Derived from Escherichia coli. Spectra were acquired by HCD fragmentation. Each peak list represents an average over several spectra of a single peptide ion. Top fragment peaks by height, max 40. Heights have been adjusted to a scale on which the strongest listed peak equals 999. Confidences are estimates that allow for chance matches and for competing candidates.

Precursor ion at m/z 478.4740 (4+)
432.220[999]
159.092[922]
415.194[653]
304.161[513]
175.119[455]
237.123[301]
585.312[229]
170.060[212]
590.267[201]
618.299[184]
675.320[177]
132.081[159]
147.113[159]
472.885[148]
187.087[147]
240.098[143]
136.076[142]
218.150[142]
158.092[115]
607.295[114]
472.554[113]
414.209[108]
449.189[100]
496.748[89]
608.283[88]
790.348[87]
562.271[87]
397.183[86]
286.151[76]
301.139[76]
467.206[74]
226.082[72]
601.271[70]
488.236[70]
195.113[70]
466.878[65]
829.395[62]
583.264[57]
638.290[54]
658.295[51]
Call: ENNHLKEQQN(+0.98)GWQER, secure, 99%
Mods: deamidation on N10; Calculated mass: 1909.8667 Da; Backbone bonds with an ion: 7 of 14; From protein: Cell division protein ZapB (zapB, P0AF36); Residues: 56-70; Residues whose order the peaks leave open: E1-L5, K6-Q9
Interpreted peaks: 158.092: y1-NH3, 159.092: Imm-W, 175.119: y1, 226.082: b2-H2O, 286.151: y2-H2O, 301.139: y4-NH3 2+, 304.161: y2, 414.209: y3-H2O, 415.194: y3-NH3, 432.220: y3, 488.236: b8-H2O 2+, 590.267: b5-H2O, 601.271: y4-NH3, 608.283: b5, 618.299: y4, 638.290: b11-H2O 2+, 658.295: y5-NH3, 675.320: y5, 790.348: y6